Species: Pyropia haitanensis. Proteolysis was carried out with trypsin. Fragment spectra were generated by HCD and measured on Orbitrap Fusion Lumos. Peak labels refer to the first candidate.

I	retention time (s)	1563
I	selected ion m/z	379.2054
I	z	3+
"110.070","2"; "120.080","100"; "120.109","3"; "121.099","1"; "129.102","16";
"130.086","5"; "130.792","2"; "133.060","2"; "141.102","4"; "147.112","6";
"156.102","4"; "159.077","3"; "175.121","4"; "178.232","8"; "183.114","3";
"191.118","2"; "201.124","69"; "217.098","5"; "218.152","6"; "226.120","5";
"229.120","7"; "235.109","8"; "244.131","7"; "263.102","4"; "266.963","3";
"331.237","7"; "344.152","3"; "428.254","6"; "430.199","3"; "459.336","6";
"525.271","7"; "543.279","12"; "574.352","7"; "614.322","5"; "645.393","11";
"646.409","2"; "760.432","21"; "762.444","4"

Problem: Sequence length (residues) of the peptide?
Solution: It has 10 residues.

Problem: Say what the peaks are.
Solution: 147.112 (y1+); 218.152 (y2+); 331.237 (y3+); 459.336 (y4+); 574.352 (y5+); 645.393 (y6+); 760.432 (y7+); 263.102 (b2+); 129.102 (y1-H2O+); 130.086 (y1-NH3+); 201.124 (y2-NH3+); 428.254 (y8-H2O++); 235.109 (a2+); 229.120 (int DI); 244.131 (int DK); 120.080 (imm F)

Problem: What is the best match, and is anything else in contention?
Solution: {"FDIDADKLAK": "very high"}